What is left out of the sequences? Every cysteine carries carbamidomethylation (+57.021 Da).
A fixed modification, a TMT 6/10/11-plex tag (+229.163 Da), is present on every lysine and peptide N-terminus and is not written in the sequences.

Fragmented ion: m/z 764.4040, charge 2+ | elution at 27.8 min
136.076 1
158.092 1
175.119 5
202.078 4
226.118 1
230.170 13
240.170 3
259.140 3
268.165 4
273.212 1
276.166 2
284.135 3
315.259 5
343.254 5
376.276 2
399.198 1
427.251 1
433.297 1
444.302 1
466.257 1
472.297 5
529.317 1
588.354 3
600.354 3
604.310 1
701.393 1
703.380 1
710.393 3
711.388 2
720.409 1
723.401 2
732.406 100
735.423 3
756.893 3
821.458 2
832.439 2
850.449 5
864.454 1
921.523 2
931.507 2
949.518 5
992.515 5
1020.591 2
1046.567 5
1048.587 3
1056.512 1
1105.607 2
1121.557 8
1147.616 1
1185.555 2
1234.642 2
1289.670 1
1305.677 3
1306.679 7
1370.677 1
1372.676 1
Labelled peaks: 175.119 y1 +R, 276.166 y2 +T, 1056.512 y10, 1185.555 y11 +E, 343.254 b1 +I, 472.297 b2 +E, 529.317 b3 +G, 600.354 b4 +A, 850.449 b6 +YS, 949.518 b7 +V, 1048.587 b8 +V, 1105.607 b9 +G, 158.092 y1-NH3, 259.140 y2-NH3, 701.393 y7-CH4SO, 864.454 y8-CH4SO, 992.515 y10-CH4SO, 1121.557 y11-CH4SO, 832.439 b6-H2O, 931.507 b7-H2O, 1234.642 b10-H2O, 315.259 a1, 444.302 a2, 921.523 a7, 1020.591 a8, 732.406 precursor-CH4SO^2+, 136.076 Y immonium, 230.170 whole tag
Possible identities:
* IEGAYSVVGM(ox)TR [very high]
Elemental formula: C63[13C]4H111N16[15N]O21S | Matched intensity: 75% | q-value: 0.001 | Precursor neutral mass: 1526.793 Da | Order taken from the database: Y5-S6

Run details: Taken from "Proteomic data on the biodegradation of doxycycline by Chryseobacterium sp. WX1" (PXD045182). The specimen is from Chryseobacterium sp. P567. Digested with trypsin. MS2 spectra: HCD, acquired on Orbitrap Exploris 480.